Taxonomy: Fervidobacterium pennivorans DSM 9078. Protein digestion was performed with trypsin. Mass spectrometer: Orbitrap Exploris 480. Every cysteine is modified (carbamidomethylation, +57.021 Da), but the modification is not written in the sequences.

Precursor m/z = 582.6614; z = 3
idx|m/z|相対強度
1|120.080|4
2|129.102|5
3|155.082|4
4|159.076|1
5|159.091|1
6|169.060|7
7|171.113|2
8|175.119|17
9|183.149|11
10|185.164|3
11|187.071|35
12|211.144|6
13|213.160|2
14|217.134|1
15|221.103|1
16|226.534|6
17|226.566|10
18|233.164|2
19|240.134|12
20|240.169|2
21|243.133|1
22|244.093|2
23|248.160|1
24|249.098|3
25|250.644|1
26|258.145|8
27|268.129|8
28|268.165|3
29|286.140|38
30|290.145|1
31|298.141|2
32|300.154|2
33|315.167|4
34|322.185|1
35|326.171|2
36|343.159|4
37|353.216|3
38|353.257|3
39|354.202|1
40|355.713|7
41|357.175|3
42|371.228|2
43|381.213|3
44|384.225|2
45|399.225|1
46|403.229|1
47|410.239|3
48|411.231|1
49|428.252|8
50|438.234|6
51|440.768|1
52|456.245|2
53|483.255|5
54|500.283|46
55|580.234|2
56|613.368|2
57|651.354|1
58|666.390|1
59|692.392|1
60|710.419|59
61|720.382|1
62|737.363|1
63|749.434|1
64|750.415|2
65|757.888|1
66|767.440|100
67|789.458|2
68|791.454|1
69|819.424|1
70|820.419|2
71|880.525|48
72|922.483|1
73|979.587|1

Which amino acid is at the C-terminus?
Arginine (R)

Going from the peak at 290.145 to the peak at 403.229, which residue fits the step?
The observed gap, 113.084, agrees with the residue mass of leucine or isoleucine (L/I), 113.084.

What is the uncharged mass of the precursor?
Using (m/z − 1.00728) × 3, the mass is 1744.962 Da.

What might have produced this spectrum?
HAMVKEGILGPIPIDR, probability 0.99

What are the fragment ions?
y7 (767.440), y6 (710.419), y8 (880.525), y4 (500.283), int. EG (187.071), y1 (175.119), int. KE-H2O (240.134), int. PI-CO (183.149), int. KEGI (428.252), int. KE (258.145), y6(2+) (355.713), int. EG-H2O (169.060), int. PI (211.144), y4-NH3 (483.255), int. GP (155.082), int. KEG (315.167), int. LGP (268.165), y5 (613.368), int. GI (171.113), y7-NH3 (750.415), int. EGI (300.154), y7(2+) (384.225), int. PID (326.171), y8(2+) (440.768), y2 (290.145), y3 (403.229), int. EG-CO (159.076), y7-H2O (749.434), y4(2+) (250.644)